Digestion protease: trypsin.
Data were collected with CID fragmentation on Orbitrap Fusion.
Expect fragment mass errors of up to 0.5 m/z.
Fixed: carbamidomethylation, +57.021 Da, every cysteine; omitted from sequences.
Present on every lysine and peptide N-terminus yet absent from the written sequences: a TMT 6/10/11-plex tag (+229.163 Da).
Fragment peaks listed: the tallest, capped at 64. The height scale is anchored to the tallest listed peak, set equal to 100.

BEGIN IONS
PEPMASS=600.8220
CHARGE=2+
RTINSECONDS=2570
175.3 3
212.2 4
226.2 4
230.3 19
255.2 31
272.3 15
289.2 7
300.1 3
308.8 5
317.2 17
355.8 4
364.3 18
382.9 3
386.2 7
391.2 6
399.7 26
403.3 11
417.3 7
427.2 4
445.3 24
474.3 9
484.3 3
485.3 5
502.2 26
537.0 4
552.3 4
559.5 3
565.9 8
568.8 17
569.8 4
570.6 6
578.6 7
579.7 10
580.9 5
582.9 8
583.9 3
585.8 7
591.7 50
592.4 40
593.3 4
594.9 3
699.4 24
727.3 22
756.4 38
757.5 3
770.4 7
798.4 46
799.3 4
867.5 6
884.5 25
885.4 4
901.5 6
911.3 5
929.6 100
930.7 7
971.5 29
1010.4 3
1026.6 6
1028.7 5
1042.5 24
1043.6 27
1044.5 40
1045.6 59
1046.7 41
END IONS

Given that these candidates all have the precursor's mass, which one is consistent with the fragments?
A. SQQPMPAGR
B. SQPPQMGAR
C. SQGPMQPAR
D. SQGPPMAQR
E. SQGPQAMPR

The answer is E. For the b and y ions, the match counts are 7 for A, 6 for B, 8 for C, 8 for D and 14 for E.

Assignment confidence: high
Labelled peaks: 272.3 -> y(2); 289.2 -> a(1); 317.2 -> b(1); 386.2 -> y(3)-17; 403.3 -> y(3); 417.3 -> a(2); 427.2 -> b(2)-18; 445.3 -> b(2); 474.3 -> y(4) or a(3); 484.3 -> b(3)-18; 485.3 -> b(3)-17; 502.2 -> b(3); 591.7 -> precursor-18(2+); 699.4 -> y(6); 727.3 -> b(5); 756.4 -> y(7); 757.5 -> y(7) M+1; 770.4 -> a(6); 798.4 -> b(6); 799.3 -> b(6) M+1; 867.5 -> y(8)-17; 884.5 -> y(8); 885.4 -> y(8) M+1; 901.5 -> a(7); 929.6 -> b(7); 930.7 -> b(7) M+1; 1026.6 -> b(8)